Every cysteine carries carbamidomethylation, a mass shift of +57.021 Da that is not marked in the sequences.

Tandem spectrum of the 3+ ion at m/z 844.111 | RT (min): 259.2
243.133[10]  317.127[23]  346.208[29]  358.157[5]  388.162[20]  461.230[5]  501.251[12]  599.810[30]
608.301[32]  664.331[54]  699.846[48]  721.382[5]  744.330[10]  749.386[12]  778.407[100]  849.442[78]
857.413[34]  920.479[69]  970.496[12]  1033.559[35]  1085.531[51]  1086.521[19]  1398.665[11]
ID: CGVAIGDAILDLEAVLAAGLFDGAAK (almost certain, 99%)
Formula: C112H184N28O36S | Backbone bonds with an ion: 15 of 25 | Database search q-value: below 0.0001 | Measured neutral mass: 2529.311 Da | Residues the ladder does not order: C1-V3, G6-A8, L12-V15, G23-K26
Assigned peaks:
| m/z | ion |
|---|---|
| 346.208 | y4 |
| 461.230 | y5 +D |
| 608.301 | y6 +F |
| 721.382 | y7 +L |
| 778.407 | y8 +G |
| 849.442 | y9 +A |
| 920.479 | y10 +A |
| 1033.559 | y11 +L |
| 317.127 | b3 +CGV |
| 388.162 | b4 +A |
| 501.251 | b5 +I |
| 744.330 | b8 +GDA |
| 857.413 | b9 +I |
| 970.496 | b10 +L |
| 1085.531 | b11 +D |
| 243.133 | int LE |
| 358.157 | int DLE |

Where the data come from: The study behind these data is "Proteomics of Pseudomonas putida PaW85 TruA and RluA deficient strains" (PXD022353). The biological material was derived from Pseudomonas putida KT2440. Experimental condition: strain: PaW85 (KT2440 isogenic); material: whole cells; genotype: rluA deletion; medium: M9 glucose + casamino acids; time: mid-log phase. Proteolytic enzyme: trypsin. Which instrument? LTQ Orbitrap XL.